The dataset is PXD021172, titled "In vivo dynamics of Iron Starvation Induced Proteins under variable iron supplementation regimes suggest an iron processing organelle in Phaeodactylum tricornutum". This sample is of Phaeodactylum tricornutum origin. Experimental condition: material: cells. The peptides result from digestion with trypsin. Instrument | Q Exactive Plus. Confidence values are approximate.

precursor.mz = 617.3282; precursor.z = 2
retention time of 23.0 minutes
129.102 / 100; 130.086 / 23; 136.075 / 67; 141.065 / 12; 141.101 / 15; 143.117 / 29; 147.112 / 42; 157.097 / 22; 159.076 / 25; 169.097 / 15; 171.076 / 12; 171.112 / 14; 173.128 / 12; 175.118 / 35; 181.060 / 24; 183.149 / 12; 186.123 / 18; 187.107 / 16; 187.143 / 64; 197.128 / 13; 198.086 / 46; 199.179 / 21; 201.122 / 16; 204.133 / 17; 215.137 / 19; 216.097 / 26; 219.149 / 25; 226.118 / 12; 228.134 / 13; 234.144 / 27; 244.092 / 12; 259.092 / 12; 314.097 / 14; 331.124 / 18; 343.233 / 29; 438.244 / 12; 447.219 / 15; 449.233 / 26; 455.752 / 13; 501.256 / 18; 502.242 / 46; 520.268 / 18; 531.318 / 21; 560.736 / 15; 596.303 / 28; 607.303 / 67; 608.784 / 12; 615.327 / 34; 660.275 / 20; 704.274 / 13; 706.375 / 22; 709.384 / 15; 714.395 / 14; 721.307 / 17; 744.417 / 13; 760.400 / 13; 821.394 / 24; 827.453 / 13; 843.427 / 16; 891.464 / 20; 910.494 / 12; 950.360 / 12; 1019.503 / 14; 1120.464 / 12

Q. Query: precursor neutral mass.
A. Take the m/z, subtract 1.00728, multiply what remains by 2, and you get 1232.642 Da.

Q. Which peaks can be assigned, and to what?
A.
147.112	y1 +K
343.233	y3 +PV
531.318	y5 +ST
744.417	y7 +NV
891.464	y8 +M(ox)
1019.503	y9 +Q
215.137	b2 +TL
129.102	y1-H2O
130.086	y1-NH3
827.453	y8-CH4SO
501.256	y9-H2O²⁺
197.128	b2-H2O
187.143	a2

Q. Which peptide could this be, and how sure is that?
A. TLQM(ox)NVSTPVK [almost certain]

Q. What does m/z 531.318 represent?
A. It is y5 at m/z 531.318: the last 5 residues (STPVK), charge 1+.

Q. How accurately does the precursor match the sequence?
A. The error is -1.3 ppm relative to the theoretical m/z of 617.3290.

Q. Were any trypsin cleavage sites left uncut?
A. None were missed.

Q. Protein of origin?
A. Mitochondrial carrier protein (PHATRDRAFT_39648, B7G988), residues 126 to 136.